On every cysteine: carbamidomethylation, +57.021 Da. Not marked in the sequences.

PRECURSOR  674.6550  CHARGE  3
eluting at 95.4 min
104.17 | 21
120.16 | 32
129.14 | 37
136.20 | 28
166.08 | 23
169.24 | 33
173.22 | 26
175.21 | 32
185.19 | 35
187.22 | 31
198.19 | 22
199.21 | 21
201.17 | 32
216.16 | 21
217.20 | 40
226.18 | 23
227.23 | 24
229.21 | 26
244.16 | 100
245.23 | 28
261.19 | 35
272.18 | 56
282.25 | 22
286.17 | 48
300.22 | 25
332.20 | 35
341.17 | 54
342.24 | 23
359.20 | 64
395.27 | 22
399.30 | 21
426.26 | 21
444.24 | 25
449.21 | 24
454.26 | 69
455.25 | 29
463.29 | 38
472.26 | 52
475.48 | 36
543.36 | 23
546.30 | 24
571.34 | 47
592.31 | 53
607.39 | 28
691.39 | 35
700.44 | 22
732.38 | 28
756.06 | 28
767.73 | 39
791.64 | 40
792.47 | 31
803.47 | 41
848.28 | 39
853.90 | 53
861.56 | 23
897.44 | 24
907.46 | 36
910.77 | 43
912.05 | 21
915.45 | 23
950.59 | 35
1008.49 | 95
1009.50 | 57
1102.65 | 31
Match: (+26)-NMSIVENTVTDTVEMANK (85%)
Theoretical neutral mass: 2020.9445 Da
Intensity explained: 46%
Bond coverage: 14 of 17
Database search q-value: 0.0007
Measured neutral mass: 2020.943 Da
Fragment annotation: {"261.19": "y2 +NK", "332.20": "y3 +A", "463.29": "y4 +M", "592.31": "y5 +E", "691.39": "y6 +V", "792.47": "y7 +T", "907.46": "y8 +D", "1008.49": "y9 +T", "272.18": "b2 +(+26)-NM", "359.20": "b3 +S", "472.26": "b4 +I", "571.34": "b5 +V", "700.44": "b6 +E", "915.45": "b8 +NT", "129.14": "y1-H2O", "341.17": "b3-H2O", "897.44": "b8-H2O", "244.16": "a2", "444.24": "a4", "543.36": "a5", "454.26": "b4-H2O or y8 2+", "104.17": "M immonium", "1009.50": "y9 iso1"}

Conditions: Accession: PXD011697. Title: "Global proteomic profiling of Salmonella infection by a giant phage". Origin (species): Salmonella phage SPN3US. Recorded for this sample: material: cells; medium: M9CA medium with glucose. Proteins were digested with trypsin. The data come from Orbitrap Fusion Lumos. Fragment tolerance: 0.5 m/z.